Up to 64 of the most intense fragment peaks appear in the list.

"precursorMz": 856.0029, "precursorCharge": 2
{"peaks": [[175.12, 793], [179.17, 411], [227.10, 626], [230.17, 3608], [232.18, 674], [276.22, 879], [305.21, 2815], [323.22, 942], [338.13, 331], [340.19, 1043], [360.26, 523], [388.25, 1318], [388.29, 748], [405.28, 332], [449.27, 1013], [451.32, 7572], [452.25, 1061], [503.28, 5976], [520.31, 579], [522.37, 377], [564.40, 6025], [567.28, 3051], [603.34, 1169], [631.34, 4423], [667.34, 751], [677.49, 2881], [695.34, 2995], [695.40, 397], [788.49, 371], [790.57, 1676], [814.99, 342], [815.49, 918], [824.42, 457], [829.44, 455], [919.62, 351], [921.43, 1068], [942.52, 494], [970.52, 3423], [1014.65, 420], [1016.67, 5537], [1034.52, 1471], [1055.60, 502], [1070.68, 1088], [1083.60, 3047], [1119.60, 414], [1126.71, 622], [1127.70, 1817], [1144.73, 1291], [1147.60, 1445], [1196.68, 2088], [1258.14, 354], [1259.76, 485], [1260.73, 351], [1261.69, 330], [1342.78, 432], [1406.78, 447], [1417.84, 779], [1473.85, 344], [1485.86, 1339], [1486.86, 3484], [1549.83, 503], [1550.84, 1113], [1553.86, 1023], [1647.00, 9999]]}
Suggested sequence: [TMTpro]-M[Oxidation]DQPELILK[TMTpro]
Conf.: 0.99
Modifications: a TMTpro tag on the N-terminus, oxidation on M1 and a TMTpro tag on K9 | Intensity explained: 61% | Backbone bonds with an ion: 8 of 8 | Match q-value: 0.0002 | From protein: S-adenosyl-L-methionine-dependent tRNA 4-demethylwyosine synthase TYW1 (Tyw1, Q8BJM7) | Neutral mass: 1709.991 Da
Matched peaks: 305.21 is cleaved tag, 340.19 is int. PEL, 451.32 is y1, 452.25 is b1, 503.28 is b2-CH4SO, 564.40 is y2, 567.28 is b2, 631.34 is b3-CH4SO, 667.34 is a3, 677.49 is y3, 695.34 is b3, 790.57 is y4, 919.62 is y5, 921.43 is b5, 970.52 is b6-CH4SO, 1016.67 is y6, 1034.52 is b6, 1083.60 is b7-CH4SO, 1119.60 is a7, 1126.71 is y7-H2O, 1127.70 is y7-NH3, 1144.73 is y7, 1147.60 is b7, 1196.68 is b8-CH4SO, 1259.76 is y8

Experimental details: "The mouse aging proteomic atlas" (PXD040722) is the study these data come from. The sample material stems from Mus musculus. Recorded for this sample: strain: C57BL/6J; genotype: wild type; mixed in run: ages 6, 15, 24 and 30 months. Proteolysis was carried out with trypsin. MS used: Orbitrap Fusion Lumos.